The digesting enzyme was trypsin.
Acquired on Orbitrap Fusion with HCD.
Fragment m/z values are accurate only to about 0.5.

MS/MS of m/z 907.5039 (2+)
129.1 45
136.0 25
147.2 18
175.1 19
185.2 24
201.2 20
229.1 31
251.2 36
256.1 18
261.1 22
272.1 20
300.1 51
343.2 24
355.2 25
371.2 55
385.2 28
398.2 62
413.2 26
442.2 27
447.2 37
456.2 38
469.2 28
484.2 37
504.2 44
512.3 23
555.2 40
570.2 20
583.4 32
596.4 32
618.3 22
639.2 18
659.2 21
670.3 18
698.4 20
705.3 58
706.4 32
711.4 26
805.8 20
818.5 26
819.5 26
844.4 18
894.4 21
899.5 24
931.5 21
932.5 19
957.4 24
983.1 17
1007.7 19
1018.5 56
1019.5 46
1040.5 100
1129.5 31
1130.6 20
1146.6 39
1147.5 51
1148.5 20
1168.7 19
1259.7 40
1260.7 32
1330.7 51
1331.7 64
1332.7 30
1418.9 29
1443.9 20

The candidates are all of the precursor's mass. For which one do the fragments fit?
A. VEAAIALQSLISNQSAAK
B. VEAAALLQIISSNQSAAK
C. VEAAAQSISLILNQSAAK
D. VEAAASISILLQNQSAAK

Candidate A. Looking at matched b and y ions, we get 16 for A, 13 for B, 11 for C and 8 for D.

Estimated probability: 99%
Interpreted peaks:
mz,ion
147.2,y1
504.2,y5
618.3,y6
705.3,y7
818.5,y8
931.5,y9
1018.5,y10
1146.6,y11
1259.7,y12
1330.7,y13
1443.9,y14
229.1,b2
300.1,b3
371.2,b4
484.2,b5
555.2,b6
129.1,y1-18
343.2,a4
201.2,a2 or y2-17
272.1,a3 or y3-17
899.5,prec-17^2+
706.4,y7 isotope
1019.5,y10 isotope
1260.7,y12 isotope